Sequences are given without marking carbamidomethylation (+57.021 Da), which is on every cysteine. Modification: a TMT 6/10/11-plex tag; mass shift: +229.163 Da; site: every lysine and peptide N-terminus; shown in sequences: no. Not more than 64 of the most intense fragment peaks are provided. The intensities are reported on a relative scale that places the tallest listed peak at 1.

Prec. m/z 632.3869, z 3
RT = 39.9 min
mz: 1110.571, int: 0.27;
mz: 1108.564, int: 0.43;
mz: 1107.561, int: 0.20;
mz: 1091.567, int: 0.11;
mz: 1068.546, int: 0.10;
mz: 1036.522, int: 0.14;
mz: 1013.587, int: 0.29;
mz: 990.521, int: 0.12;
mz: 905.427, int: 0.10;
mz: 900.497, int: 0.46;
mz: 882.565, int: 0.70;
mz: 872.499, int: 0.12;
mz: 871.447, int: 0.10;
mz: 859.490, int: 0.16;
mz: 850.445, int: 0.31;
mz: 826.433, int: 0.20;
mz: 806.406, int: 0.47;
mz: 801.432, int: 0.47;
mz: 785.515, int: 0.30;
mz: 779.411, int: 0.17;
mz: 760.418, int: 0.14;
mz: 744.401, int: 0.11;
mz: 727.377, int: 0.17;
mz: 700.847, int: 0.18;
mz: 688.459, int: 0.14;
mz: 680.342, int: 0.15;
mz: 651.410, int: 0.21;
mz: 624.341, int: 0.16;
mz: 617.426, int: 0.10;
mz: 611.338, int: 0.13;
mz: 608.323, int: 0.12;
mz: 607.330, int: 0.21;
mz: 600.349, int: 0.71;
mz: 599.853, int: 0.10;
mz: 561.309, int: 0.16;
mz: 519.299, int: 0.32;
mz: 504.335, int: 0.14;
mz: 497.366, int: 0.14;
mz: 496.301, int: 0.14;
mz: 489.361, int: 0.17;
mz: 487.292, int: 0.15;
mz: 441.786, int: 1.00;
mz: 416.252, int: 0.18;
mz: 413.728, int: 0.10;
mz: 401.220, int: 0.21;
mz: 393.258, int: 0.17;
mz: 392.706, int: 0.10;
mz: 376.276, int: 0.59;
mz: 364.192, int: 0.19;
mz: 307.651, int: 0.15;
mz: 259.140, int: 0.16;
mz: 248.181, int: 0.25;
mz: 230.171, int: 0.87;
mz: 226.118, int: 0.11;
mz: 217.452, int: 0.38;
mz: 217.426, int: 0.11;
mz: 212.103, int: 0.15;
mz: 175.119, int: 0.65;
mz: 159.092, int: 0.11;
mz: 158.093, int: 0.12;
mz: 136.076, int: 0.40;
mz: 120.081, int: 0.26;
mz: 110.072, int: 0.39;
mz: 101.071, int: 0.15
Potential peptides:
  TSTPQGVLPPAQLK, 99%
Mods: only the fixed ones
Formula: C80[13C]8H149N19[15N]2O24
Matched intensity: 38%
Neutral mass: 1894.139 Da
Annotated peaks:
m/z 101.071: Q immonium
m/z 230.171: intact tag
m/z 376.276: y1
m/z 393.258: y5++
m/z 441.786: y6++
m/z 489.361: y2
m/z 519.299: b3
m/z 617.426: y3
m/z 688.459: y4
m/z 727.377: b5-NH3
m/z 744.401: b5
m/z 785.515: y5
m/z 801.432: b6
m/z 882.565: y6
m/z 900.497: b7
m/z 1013.587: b8
Probably co-isolated: WAVSSVMTR, 2+, precursor 633.35. Ions: y1 175.119, b2 487.292, y6 680.342, b5 760.418, y7 779.411, y8 850.445, b6 859.490

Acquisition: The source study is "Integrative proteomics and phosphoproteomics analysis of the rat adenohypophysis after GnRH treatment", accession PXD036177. Derived from Rattus norvegicus. The sample: material: adenohypophysis; multiplexed conditions: negative control and GnRH (gonadorelin) treated. Protein cleavage by trypsin. Run on Q Exactive HF, fragmented with HCD.